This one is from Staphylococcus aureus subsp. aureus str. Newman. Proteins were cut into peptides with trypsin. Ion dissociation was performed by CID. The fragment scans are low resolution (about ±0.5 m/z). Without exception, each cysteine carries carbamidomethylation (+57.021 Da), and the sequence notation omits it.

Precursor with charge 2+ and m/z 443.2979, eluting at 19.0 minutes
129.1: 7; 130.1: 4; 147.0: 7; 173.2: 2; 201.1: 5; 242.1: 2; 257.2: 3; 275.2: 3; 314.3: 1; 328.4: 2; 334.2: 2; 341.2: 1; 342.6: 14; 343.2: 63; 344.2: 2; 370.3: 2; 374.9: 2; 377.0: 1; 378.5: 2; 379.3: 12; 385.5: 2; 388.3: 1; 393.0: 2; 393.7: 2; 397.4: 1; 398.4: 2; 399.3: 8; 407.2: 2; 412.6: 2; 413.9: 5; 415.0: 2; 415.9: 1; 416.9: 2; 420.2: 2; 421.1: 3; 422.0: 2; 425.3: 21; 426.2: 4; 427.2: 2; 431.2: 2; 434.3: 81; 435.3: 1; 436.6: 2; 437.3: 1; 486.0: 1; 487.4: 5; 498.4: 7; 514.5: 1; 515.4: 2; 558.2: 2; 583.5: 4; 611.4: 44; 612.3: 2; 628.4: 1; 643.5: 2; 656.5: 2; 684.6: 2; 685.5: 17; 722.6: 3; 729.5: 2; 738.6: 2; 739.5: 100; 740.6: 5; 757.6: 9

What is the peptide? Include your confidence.
RLEVLKK
Assignment confidence: 0.98
Close rivals: none in contention

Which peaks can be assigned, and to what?
147.0 -> y1 | 257.2 -> y2-H2O | 275.2 -> y2 | 399.3 -> b3 | 434.3 -> p-H2O(2+) | 487.4 -> y4 | 498.4 -> b4 | 583.5 -> a5 | 611.4 -> b5 | 612.3 -> b5 isotope | 739.5 -> b6 | 740.6 -> b6 isotope

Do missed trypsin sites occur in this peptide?
2, located after R1 and K6.

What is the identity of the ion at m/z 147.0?
m/z: 147.0 | Ion: y1 | Description: the last residue (K), charge 1+